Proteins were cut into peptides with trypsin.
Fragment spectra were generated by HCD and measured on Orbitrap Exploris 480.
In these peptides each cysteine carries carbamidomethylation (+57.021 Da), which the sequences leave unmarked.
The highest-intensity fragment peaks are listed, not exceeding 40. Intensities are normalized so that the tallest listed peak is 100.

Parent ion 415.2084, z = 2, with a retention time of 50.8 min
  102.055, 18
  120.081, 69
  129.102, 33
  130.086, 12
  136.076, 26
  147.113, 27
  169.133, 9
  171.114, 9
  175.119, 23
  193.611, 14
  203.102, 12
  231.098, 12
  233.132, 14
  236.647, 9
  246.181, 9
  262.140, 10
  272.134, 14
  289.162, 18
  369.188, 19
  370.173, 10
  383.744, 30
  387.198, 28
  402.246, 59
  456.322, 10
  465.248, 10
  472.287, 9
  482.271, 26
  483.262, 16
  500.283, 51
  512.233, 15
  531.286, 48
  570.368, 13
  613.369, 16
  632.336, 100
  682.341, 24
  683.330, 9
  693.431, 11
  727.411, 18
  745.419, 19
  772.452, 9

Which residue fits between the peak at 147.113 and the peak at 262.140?
A gap of 115.027 fits aspartate (D), residue mass 115.027.

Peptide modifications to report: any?
No modification to report.

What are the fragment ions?
147.113 -> y1 +K, 262.140 -> y2 +D, 512.233 -> y4 +SY, 682.341 -> y6 +GI, 129.102 -> y1-H2O, 130.086 -> y1-NH3, 387.198 -> b4-H2O, 120.081 -> F immonium, 136.076 -> Y immonium

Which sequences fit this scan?
FGISYDK
Probability: 0.95
Lower-ranked matches: none
Apparently also in the isolation window: KGNSLLTELNR, 3+, precursor 415.57. Ions: 175.119 -> y1, 289.162 -> y2, 402.246 -> y3, 500.283 -> b5, 531.286 -> y4, 613.369 -> b6, 632.336 -> y5, 745.419 -> y6